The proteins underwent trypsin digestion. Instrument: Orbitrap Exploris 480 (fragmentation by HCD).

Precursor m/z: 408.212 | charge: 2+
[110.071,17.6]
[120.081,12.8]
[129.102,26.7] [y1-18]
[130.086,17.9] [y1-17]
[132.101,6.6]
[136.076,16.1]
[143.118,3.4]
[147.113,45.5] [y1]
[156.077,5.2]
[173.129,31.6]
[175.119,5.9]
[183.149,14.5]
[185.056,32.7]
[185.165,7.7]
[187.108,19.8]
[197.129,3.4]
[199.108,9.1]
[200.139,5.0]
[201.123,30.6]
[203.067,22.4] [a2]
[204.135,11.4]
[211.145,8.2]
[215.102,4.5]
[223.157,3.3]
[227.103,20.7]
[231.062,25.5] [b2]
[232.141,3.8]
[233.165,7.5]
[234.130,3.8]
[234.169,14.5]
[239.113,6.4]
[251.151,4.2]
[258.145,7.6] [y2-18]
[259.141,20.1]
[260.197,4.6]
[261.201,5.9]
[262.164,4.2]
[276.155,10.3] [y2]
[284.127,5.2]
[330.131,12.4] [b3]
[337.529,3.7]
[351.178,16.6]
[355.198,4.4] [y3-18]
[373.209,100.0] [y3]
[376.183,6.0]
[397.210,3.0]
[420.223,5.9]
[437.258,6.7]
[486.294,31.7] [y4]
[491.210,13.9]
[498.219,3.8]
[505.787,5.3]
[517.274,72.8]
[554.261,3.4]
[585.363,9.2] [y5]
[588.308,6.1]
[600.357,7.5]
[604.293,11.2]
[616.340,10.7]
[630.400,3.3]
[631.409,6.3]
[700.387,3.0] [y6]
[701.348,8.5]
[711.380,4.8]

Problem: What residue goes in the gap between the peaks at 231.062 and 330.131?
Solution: They sit 99.069 apart, and that matches valine (V) (residue mass 99.068).

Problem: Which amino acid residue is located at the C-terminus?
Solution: K, that is, lysine.

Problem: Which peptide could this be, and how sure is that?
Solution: DDVIPEK
Posterior probability: 99%

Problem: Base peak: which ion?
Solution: The ion at m/z 373.209 is y3, corresponding to the last 3 residues (PEK), charge 1+.